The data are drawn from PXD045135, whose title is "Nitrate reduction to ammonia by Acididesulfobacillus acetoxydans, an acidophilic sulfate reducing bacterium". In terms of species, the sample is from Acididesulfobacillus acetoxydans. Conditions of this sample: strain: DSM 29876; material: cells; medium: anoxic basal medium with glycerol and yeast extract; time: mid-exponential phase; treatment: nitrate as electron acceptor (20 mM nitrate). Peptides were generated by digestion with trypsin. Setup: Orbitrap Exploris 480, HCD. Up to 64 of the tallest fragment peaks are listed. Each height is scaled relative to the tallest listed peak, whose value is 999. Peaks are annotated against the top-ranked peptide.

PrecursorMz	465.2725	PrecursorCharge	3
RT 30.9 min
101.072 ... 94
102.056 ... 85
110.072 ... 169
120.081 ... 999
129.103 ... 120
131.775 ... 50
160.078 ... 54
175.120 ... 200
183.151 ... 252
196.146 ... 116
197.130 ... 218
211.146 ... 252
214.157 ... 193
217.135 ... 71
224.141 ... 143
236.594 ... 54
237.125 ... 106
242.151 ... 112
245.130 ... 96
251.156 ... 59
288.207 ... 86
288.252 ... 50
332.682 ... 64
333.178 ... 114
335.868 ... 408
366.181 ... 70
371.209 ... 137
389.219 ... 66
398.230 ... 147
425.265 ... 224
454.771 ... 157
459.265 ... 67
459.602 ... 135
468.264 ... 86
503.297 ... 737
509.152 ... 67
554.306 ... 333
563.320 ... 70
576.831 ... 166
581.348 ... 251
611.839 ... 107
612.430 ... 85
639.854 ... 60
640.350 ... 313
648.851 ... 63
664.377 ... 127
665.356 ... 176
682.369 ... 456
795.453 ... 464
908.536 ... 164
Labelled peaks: Imm-F (120.081), y8++ (503.297), y6 (795.453), y5 (682.369), y8+++ (335.868), y4 (554.306), int. PL-CO (183.151), int. PL (211.146), b5-H2O (581.348), y3 (425.265), y1 (175.120), a2 (214.157), Imm-H (110.072), y9++ (576.831), y7 (908.536), y7++ (454.771), y6++ (398.230), b2-H2O (224.141), b3-H2O (371.209), prec-NH3+++ (459.602), y5-NH3++ (333.178), b2 (242.151), int. FP (245.130), a1 (101.072), b4-H2O (468.264), y2 (288.207), Imm-E (102.056), int. FP-CO (217.135), prec-H2O+++ (459.265), b3 (389.219), y5-H2O++ (332.682)
Interpretation: QLFPLLQEHLR
Confidence: confident
Could also be: n/a
Chemical formula: C65H104N18O16
Share of listed intensity explained: 78%
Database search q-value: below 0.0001
Protein match: Glycoside hydrolase superfamily (DEACI_0245, A0A8S0W691)
Residues: 692-702
Observed mass: 1392.796 Da